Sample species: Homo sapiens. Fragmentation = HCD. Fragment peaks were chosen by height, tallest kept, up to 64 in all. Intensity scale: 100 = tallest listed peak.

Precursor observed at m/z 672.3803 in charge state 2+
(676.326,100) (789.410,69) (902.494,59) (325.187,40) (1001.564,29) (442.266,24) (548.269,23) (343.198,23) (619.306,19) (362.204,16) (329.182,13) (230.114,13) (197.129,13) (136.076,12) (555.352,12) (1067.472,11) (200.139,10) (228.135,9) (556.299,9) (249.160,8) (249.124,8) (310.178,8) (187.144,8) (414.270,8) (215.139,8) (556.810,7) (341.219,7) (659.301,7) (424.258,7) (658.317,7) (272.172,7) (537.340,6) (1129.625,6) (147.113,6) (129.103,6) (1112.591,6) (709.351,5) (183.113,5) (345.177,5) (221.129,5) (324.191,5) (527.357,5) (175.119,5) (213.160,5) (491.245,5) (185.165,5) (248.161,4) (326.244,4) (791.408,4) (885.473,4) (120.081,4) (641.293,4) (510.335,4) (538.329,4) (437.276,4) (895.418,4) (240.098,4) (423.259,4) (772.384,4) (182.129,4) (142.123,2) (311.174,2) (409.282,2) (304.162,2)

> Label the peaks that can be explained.
147.113 y1
248.161 y2
362.204 y3
491.245 y4
548.269 y5
619.306 y6
676.326 y7
789.410 y8
902.494 y9
1001.564 y10
1129.625 y11
215.139 b2
343.198 b3
442.266 b4
555.352 b5
129.103 y1-H2O
345.177 y3-NH3
658.317 y7-H2O
659.301 y7-NH3
772.384 y8-NH3
885.473 y9-NH3
1112.591 y11-NH3
197.129 b2-H2O
325.187 b3-H2O
424.258 b4-H2O
537.340 b5-H2O
538.329 b5-NH3
187.144 a2
414.270 a4
527.357 a5
185.165 int VL-CO
200.139 int QV-CO
213.160 int VL
228.135 int QV
230.114 int TQ
311.174 int TQV-H2O
326.244 int VLL
329.182 int TQV
341.219 int QVL

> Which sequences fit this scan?
LTQVLLGAGENTK
Probability correct: 99%

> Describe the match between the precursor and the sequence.
The m/z calculates to 672.3801, so the error is +0.3 ppm.

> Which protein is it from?
Plasma protease C1 inhibitor (SERPING1, P05155), residues 178 to 190.

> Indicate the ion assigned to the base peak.
Peak at m/z 676.326, assigned y7: the last 7 residues (GAGENTK), charge 1+.